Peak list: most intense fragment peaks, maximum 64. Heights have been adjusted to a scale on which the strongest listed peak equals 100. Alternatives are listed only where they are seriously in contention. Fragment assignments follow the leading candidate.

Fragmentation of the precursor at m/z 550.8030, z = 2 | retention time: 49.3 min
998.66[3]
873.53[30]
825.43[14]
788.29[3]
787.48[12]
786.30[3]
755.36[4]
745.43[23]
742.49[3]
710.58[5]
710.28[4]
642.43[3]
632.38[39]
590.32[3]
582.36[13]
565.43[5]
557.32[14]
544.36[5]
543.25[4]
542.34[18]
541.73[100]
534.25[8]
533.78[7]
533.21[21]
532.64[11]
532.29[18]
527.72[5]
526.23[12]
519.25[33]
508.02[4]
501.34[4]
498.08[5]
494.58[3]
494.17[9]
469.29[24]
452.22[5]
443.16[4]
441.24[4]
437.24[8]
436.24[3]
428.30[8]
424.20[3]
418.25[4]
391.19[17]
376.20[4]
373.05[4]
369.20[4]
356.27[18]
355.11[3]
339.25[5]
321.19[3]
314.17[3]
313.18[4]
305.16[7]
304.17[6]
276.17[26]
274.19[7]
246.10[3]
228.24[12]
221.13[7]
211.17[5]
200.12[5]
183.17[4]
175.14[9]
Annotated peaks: y1 = 175.14 | a2 = 200.12 | b2-NH3 = 211.17 | b2 = 228.24 | y2 = 276.17 | b3-NH3 = 339.25 | b3 = 356.27 | y3 = 391.19 | y7-H2O++ = 428.30 | y7++ = 437.24 | b4-NH3 = 452.22 | b4 = 469.29 | y4-H2O = 501.34 | y4 = 519.25 | parent-H2O++ = 541.73 | b5-NH3 = 565.43 | b5 = 582.36 | y5 = 632.38 | y6 = 745.43 | b7 = 825.43 | y7 = 873.53
Candidate peptides:
#1 LNQLLQDTR (99%)
Modified residues: none | Chemical formula: C46H81N15O16 | Precursor error: -6.5 ppm | Matched intensity: 60% | Organism: Prymnesium parvum | Precursor neutral mass: 1099.591 Da | Stretches of unproven order: L1-N2

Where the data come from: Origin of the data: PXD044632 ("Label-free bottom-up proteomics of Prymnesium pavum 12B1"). Organism of origin: Prymnesium parvum. Experimental condition: strain: 12B1; material: lyophilized cell pellet; extract: tryptic peptides (urea/SDS lysate). Digested with trypsin. The measurements used Orbitrap Fusion as the mass spectrometer and CID for fragmentation. The fragment scans are low resolution (about ±0.5 m/z).